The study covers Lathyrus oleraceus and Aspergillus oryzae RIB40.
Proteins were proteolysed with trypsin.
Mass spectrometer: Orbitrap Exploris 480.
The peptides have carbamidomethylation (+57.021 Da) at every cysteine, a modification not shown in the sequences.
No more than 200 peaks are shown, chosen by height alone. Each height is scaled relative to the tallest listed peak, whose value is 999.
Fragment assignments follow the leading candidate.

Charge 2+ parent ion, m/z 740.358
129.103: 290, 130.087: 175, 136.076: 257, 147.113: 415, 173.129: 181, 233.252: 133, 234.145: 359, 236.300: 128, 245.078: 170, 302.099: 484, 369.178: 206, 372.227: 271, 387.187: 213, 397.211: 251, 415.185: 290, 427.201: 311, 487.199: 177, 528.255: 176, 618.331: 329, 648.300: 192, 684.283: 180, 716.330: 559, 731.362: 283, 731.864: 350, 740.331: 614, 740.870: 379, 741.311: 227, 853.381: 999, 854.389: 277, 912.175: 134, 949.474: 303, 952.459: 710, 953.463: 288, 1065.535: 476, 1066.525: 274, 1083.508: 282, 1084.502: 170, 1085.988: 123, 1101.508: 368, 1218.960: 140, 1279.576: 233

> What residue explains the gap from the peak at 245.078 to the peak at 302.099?
Taking the difference yields 57.021, in agreement with glycine (G), residue mass 57.021.

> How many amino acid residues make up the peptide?
Residue count: 13.

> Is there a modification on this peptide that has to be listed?
None.

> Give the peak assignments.
129.103  y1-H2O
130.087  y1-NH3
136.076  imm. Y
147.113  y1
234.145  y2
245.078  b2
302.099  b3
387.187  a4
397.211  y3
415.185  b4
427.201  y7^2
618.331  y11^2
716.330  y6
731.362  parent-H2O^2
731.864  parent-H2O^2 iso1
853.381  y7
854.389  y7 iso1
952.459  y8
953.463  y8 iso1
1065.535  y9
1083.508  b10
1084.502  b10 iso1

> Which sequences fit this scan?
EDGLLVHGFDYSK
Confidence: near certain, 99%

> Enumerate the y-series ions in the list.
y1, y2, y3, y6, y7, y8, y9 and y11.